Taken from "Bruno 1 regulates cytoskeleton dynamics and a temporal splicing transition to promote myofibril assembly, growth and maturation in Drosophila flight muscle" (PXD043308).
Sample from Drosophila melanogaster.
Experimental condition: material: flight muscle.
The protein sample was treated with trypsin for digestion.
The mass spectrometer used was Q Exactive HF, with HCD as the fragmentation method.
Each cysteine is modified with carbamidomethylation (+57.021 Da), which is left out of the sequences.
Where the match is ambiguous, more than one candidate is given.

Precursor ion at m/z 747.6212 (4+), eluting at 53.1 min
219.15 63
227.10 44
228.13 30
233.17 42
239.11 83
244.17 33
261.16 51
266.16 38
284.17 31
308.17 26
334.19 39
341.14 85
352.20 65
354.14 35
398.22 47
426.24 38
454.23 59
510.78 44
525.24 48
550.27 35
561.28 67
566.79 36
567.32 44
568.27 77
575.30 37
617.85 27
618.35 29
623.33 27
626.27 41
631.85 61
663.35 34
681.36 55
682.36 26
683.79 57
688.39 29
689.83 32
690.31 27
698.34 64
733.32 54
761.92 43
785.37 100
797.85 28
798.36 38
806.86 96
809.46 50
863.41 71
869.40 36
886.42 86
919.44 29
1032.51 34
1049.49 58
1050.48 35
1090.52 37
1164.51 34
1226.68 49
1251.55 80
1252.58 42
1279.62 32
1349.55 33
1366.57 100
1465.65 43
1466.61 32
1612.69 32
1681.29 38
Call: LTHTDLKPENILFVDSDYTSHYNHK
Match probability: 99%
Chemical formula: C134H199N35O43; Calculated monoisotopic mass: 2986.4461 Da; Precursor error: +3.2 ppm; Share of listed intensity explained: 77%; Cleavages seen: 18 of 24; Order taken from the database: L1-H3, T4-D5, P8-N10, H24-K25
Fragment matches:
ion	m/z
int PE	227.10
int NI	228.13
int LF-28	233.17
int TH	239.11
int LF	261.16
y(2)-18	266.16
y(2)	284.17
b(3)-18	334.19
int PEN	341.14
b(3)	352.20
int HTD	354.14
y(3)	398.22
int PENI	454.23
y(8)^2+	525.24
y(4)	561.28
b(10)-17^2+	566.79
int PENIL	567.32
b(5)	568.27
b(10)^2+	575.30
b(11)-17^2+	623.33
y(10)^2+	626.27
b(11)^2+	631.85
b(6)-18	663.35
b(6)	681.36
y(11)^2+	683.79
b(12)^2+	688.39
y(5)	698.34
y(12)^2+	733.32
b(13)^2+	761.92
y(6)	785.37
y(13)-18^2+	797.85
y(13)-17^2+	798.36
y(13)^2+	806.86
b(7)	809.46
y(14)^2+	863.41
y(7)-17	869.40
y(7)	886.42
y(8)	1049.49
y(9)	1164.51
y(10)	1251.55
y(11)-17	1349.55
y(11)	1366.57
y(12)	1465.65
y(13)	1612.69